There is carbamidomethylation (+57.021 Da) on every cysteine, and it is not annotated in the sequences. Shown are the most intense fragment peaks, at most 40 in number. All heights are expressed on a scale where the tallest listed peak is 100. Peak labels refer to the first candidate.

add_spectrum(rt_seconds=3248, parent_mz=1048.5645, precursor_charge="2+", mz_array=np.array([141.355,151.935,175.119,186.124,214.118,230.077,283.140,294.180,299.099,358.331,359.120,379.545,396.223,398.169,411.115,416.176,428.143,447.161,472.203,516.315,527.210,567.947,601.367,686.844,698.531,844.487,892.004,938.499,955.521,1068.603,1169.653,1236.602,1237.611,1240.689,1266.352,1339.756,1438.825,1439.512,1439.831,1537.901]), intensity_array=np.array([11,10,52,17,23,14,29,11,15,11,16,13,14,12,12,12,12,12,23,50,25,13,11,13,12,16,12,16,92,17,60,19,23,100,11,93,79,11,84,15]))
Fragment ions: 175.12 y(1) | 516.32 y(4) | 955.52 y(8) | 1068.60 y(9) | 1169.65 y(10) | 1240.69 y(11) | 1339.76 y(12) | 1438.83 y(13) | 1537.90 y(14) | 472.20 b(4) | 938.50 y(8)-NH3 | 230.08 ND internal | 359.12 END internal | 416.18 NDSV internal | 1439.83 y(13) M+1
Peptide: IENDSVVVATLPNIDLLDR 99%
Calculated mass: 2095.1161 Da | Mass error: -0.8 ppm | Cleavages seen: 10 of 18 | Order taken from the database: I1-D4, P12-D15, L16-D18

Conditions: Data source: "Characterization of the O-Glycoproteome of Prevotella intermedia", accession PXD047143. Source organism: Prevotella intermedia ATCC 25611 = DSM 20706. The sample: strain: ATCC 25611. Peptides were generated by digestion with trypsin. The instrument was Orbitrap Fusion Lumos.